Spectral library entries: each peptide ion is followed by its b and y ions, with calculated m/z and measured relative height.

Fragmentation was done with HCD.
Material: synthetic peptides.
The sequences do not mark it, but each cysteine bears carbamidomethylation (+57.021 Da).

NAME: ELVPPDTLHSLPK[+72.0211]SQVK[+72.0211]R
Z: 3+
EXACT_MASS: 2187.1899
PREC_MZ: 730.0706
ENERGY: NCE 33
m/z	相対強度	帰属
924.005	999	y15++
986.563	607	y7
243.134	382	b2
493.785	379	y7++
875.478	241	y14++
1186.679	186	y9
689.394	172	y5
1323.738	120	y10
1099.647	92	y8
175.119	89	y1
889.510	66	y6
973.539	50	y16++
826.952	49	y13++
662.373	42	y10++
602.362	34	y4
474.303	29	y3
342.202	27	b3
375.235	26	y2
1436.822	23	y11
1537.870	19	y12
1749.949	17	y14
769.438	17	y12++
1652.897	12	y13
550.327	12	y8++
718.915	10	y11++
445.259	6	y6++

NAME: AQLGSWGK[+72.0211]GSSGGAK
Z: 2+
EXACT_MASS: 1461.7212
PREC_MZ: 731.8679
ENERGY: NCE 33
m/z	相対強度	帰属
147.113	999	y1
820.416	445	y9
200.103	424	b2
1150.549	301	y12
1263.633	229	y13
563.278	222	y7
1006.495	205	y10
696.349	129	y14++
1093.527	121	y11
763.394	120	y8
218.150	97	y2
419.225	83	y5
313.187	82	b3
457.241	56	b5

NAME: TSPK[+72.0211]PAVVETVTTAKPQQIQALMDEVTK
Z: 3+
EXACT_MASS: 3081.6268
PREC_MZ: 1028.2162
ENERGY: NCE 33
m/z	相対強度	帰属
1299.196	999	y24++
1500.773	801	y13
1165.617	231	y21++
248.160	176	y2
951.504	165	y17++
722.339	150	y6
347.229	132	y3
1902.000	129	y17
147.113	128	y1
1034.519	125	y9
1628.868	114	y14
835.423	114	y7
906.460	110	y8
1051.562	109	y19++
476.271	106	y4
486.256	97	b4
1215.151	93	y22++
1116.083	90	y20++
189.087	82	b2
1250.670	77	y23++
1147.603	75	y10
591.298	70	y5
814.937	67	y14++

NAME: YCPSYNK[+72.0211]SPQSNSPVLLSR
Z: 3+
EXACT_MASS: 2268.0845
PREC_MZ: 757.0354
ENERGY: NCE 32
m/z	相対強度	帰属
175.119	999	y1
972.547	910	y9
599.333	603	y11++
684.440	545	y6
1197.659	470	y11
262.151	375	y2
488.319	351	y4
375.235	339	y3
771.472	279	y7
885.515	257	y8
1284.691	214	y12
642.849	182	y12++
342.724	101	y6++
486.777	83	y9++
742.907	80	y13++
891.394	62	b15++
443.261	55	y8++
1100.606	31	y10
985.408	27	b7
881.460	14	y15++

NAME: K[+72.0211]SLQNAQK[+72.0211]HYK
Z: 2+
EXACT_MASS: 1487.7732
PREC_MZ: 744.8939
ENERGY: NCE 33
m/z	相対強度	帰属
960.490	999	y7
288.155	683	b2
447.235	635	y3
401.239	588	b3
1201.632	574	y9
1288.664	494	y10
1088.548	491	y8
310.176	489	y2
846.447	367	y6
775.410	333	y5
647.351	305	y4
147.113	221	y1
601.320	185	y9++
714.378	150	b6

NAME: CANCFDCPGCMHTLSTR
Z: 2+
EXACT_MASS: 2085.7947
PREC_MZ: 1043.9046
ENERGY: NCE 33
m/z	相対強度	帰属
363.199	999	y3
175.119	960	y1
346.118	896	b3
577.330	560	y5
476.283	552	y4
714.389	318	y6

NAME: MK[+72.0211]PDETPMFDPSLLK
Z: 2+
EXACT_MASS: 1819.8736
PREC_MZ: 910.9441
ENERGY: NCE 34
m/z	相対強度	帰属
557.366	999	y5
1148.602	582	y10
1489.724	562	y13
1047.554	502	y9
147.113	451	y1
260.197	169	y2
1264.522	165	b10
429.217	121	b3
672.393	111	y6
819.461	107	y7
332.164	77	b2

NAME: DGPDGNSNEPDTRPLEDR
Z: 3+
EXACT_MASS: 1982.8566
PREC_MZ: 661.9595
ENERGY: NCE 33
m/z	相対強度	帰属
175.119	999	y1
443.741	959	y7++
800.372	702	y14++
714.839	623	y12++
549.781	455	y9++
857.885	445	y15++
771.861	303	y13++
671.323	190	y11++
173.056	183	b2
270.108	178	b3
290.146	151	y2
629.325	118	y5
614.302	118	y10++
385.135	78	b4
315.166	62	y5++
886.474	54	y7

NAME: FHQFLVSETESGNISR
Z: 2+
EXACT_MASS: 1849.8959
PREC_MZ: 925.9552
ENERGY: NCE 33
m/z	相対強度	帰属
285.135	999	b2
1438.717	673	y13
1079.496	644	y10
413.193	604	b3
1178.565	556	y11
1566.776	529	y14
1291.649	460	y12
560.262	201	b4
175.119	170	y1
633.331	145	y6
673.346	140	b5
863.422	134	y8
992.464	111	y9
772.414	77	b6

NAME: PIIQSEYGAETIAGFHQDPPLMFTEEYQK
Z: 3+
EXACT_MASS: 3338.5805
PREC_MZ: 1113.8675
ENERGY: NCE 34
m/z	相対強度	帰属
211.144	999	b2
1382.666	707	y11
324.228	242	b3
452.287	183	b4
438.235	167	y3
1076.521	161	b20++
944.436	126	y7
147.113	115	y1
797.368	90	y6
1285.613	88	y10
539.319	86	b5
567.277	83	y4
1075.476	80	y8
275.171	78	y2
1189.573	66	b11
1497.693	51	y12
831.425	51	b7
668.361	47	b6
696.320	47	y5
1255.089	35	y22++

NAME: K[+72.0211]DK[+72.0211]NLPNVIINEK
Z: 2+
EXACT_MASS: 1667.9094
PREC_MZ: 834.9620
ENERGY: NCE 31
m/z	相対強度	帰属
926.531	999	y8
743.393	476	b5
503.282	438	y4
390.198	424	y3
516.266	417	b3
316.150	373	b2
616.366	281	y5
630.309	252	b4
1039.615	189	y9
1153.658	166	y10
147.113	155	y1
1053.557	86	b8
276.155	77	y2
829.478	70	y7
715.435	61	y6
1353.774	53	y11
677.390	42	y11++
527.282	33	b8++
1468.801	32	y12
954.489	27	b7
840.446	26	b6
1166.642	22	b9
477.748	11	b7++
761.909	9	b12++
734.904	6	y12++
697.388	5	b11++
1279.726	3	b10

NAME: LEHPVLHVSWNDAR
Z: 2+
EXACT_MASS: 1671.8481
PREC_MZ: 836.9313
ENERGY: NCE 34
m/z	相対強度	帰属
1293.670	999	y11
380.193	463	b3
246.156	460	y2
984.465	350	y8
1097.549	259	y9
748.337	240	y6
847.406	207	y7
647.339	161	y11++
1196.617	145	y10
175.119	122	y1
715.868	121	y12++
576.314	95	b5
689.398	78	b6
1427.707	73	b12
492.736	69	y8++
243.134	54	b2
826.457	54	b7
549.278	48	y9++
661.305	36	y5
925.525	34	b8
475.226	32	y4
1430.729	32	y12
361.183	20	y3
780.389	19	y13++
598.812	16	y10++